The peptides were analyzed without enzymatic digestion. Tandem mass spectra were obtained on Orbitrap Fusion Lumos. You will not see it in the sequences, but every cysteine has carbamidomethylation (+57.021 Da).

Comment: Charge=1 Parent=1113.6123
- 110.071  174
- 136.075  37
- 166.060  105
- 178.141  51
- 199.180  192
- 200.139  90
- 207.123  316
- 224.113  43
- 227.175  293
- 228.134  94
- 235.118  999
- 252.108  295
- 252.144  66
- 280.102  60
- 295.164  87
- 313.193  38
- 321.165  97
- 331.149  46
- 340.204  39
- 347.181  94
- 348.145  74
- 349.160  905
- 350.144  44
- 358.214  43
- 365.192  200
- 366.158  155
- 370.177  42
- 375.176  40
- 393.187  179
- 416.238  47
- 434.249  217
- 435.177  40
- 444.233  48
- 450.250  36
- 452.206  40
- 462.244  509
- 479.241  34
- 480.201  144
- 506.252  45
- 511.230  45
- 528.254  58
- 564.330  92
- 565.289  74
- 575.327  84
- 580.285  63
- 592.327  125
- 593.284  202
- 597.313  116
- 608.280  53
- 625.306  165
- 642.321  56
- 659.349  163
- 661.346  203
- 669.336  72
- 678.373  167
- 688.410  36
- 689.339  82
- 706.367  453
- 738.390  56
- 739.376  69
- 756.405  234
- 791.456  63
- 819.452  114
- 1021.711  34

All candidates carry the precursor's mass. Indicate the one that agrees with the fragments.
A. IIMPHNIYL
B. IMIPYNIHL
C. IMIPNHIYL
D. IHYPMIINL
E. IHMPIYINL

A - IIMPHNIYL. Matched b and y ions per candidate: 8 for A, 3 for B, 6 for C, 0 for D and 2 for E.

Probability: 0.99
Fragment annotation: imm. H = 110.071; imm. Y = 136.075; a2 = 199.180; b2 = 227.175; y2 = 295.164; internal-PHN = 349.160; b3 = 358.214; internal-HNI = 365.192; internal-MPH = 366.158; internal-PHNI = 462.244; internal-IMPH = 479.241; internal-MPHN = 480.201; internal-HNIY = 528.254; a5 = 564.330; b5 = 592.327; internal-PHNIY = 625.306; y5-NH3 = 642.321; y5 = 659.349; a6 = 678.373; b6-NH3 = 689.339; b6 = 706.367; y6-NH3 = 739.376; y6 = 756.405; a7 = 791.456; b7 = 819.452